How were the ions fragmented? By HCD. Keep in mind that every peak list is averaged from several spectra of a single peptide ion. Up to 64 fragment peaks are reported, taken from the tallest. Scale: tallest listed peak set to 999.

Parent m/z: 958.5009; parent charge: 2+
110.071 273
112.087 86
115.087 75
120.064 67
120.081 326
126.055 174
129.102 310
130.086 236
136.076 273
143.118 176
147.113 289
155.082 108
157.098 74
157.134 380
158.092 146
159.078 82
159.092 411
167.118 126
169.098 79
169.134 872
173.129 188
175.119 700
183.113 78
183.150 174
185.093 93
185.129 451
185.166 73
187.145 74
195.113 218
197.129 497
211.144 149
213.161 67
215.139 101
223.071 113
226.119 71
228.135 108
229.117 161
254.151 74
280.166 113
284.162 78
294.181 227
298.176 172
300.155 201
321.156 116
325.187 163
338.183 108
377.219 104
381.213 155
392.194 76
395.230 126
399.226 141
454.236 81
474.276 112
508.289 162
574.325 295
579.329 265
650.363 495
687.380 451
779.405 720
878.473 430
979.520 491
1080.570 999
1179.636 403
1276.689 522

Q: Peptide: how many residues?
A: It contains 18 residues.

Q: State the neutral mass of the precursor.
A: 1914.987 Da = 2 × (m/z − 1.00728).

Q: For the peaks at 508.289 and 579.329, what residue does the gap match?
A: The two peaks differ by 71.040; this matches alanine (A), residue mass 71.037.

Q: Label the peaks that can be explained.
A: 1080.57 = y10, 169.13 = PV-CO internal, 779.41 = y7, 175.12 = y1, 1276.69 = y12, 197.13 = PV internal, 650.36 = y6, 979.52 = y9, 185.13 = LA internal, 687.38 = y13 2+, 878.47 = y8, 1179.64 = y11, 157.13 = LA-CO internal, 136.08 = imm. Y, 579.33 = y5, 294.18 = PPV internal, 195.11 = PP internal, 300.16 = VEA internal, 298.18 = PVT internal, 325.19 = PNL internal, 508.29 = y4, 229.12 = VE internal, 158.09 = y1-NH3, 399.23 = PVTT internal, 167.12 = PP-CO internal, 395.23 = PPVT internal, 321.16 = y2-NH3, 280.17 = PVT-H2O internal, 228.14 = NL internal, 338.18 = y2, 112.09 = imm. R-NH3, 169.10 = AP internal, 392.19 = y3-NH3

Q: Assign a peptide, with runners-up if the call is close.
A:
1. M(ox)PNLAPPVTTVEAAVAYR	99%

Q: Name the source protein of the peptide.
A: Dihydroorotase (pyrC, P05020), residues 43 to 60.

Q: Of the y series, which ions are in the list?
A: y1, y2, y4, y5, y6, y7, y8, y9, y10, y11, y12 and y13.

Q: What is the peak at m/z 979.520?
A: m/z 979.520 corresponds to y9, i.e. the last 9 residues (TVEAAVAYR), charge 1+.

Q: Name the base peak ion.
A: m/z 1080.570: y10, the last 10 residues (TTVEAAVAYR), charge 1+.